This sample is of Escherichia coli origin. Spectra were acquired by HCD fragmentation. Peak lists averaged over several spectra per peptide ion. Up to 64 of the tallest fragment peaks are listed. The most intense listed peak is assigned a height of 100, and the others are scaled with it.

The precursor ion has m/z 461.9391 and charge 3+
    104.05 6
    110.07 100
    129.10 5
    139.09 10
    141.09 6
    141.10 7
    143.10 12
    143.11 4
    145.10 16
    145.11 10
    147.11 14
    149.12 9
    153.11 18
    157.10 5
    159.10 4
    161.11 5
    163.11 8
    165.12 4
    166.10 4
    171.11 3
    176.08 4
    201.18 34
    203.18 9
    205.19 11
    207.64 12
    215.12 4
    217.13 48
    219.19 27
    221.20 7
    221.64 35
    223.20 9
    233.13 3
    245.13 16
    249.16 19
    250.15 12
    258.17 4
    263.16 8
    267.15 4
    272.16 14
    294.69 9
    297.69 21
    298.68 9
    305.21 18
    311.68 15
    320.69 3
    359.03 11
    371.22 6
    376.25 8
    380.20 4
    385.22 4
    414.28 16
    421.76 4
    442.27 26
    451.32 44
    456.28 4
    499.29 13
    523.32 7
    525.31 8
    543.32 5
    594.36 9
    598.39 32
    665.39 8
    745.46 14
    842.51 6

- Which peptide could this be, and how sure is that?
  (itraq8)-AFAAMHK(itraq8) (confident)

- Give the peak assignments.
  104.05 = immonium M, 110.07 = immonium H, 294.69 = y_2^2, 305.21 = intact tag, 376.25 = b_1, 451.32 = y_1, 523.32 = b_2, 594.36 = b_3, 665.39 = b_4

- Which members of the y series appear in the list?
  y1 and y2.

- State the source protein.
  Aspartate aminotransferase (aspC, P00509), residues 230 to 236.

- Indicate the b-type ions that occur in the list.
  b1, b2, b3 and b4.